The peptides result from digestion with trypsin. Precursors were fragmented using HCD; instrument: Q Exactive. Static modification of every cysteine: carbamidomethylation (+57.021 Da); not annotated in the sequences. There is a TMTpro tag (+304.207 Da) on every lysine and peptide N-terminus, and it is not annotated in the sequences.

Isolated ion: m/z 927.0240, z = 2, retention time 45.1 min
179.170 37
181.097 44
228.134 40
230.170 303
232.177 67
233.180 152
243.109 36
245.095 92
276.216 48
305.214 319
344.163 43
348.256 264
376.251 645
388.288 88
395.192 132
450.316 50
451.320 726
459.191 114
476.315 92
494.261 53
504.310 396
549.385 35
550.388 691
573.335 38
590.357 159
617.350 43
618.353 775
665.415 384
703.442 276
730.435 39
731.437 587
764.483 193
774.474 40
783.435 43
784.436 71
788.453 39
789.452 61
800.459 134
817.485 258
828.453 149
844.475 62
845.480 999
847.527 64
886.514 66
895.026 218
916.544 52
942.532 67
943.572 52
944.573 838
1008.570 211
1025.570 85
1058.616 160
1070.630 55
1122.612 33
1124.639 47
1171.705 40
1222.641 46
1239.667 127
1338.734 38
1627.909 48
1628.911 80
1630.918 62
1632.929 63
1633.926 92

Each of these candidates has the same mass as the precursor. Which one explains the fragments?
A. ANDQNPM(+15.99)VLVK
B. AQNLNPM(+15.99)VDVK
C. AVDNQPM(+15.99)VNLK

Best fit: B

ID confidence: 0.99
Ions assigned: 845.480 is b5+; 944.573 is y6-CH4SO+; 618.353 is b3+; 451.320 is y1+; 550.388 is y2+; 376.251 is b1+; 731.437 is b4+; 504.310 is b2+; 665.415 is y3+; 305.214 is intact tag; 703.442 is a4+; 348.256 is a1+; 817.485 is a5+; 895.026 is prec-CH4SO++; 1008.570 is y6+; 764.483 is y4+; 1058.616 is y7-CH4SO+; 590.357 is a3+; 828.453 is b5-NH3+; 1239.667 is b9-CH4SO+; 459.191 is internal PM(+15.99)VD; 245.095 is internal PM(+15.99); 476.315 is a2+; 1025.570 is b7-CH4SO+; 942.532 is b6+; 1124.639 is b8-CH4SO+; 344.163 is internal PM(+15.99)V; 228.134 is internal NL; 1171.705 is y8-CH4SO+; 1338.734 is b10-CH4SO+; 243.109 is internal QN; 1122.612 is y7+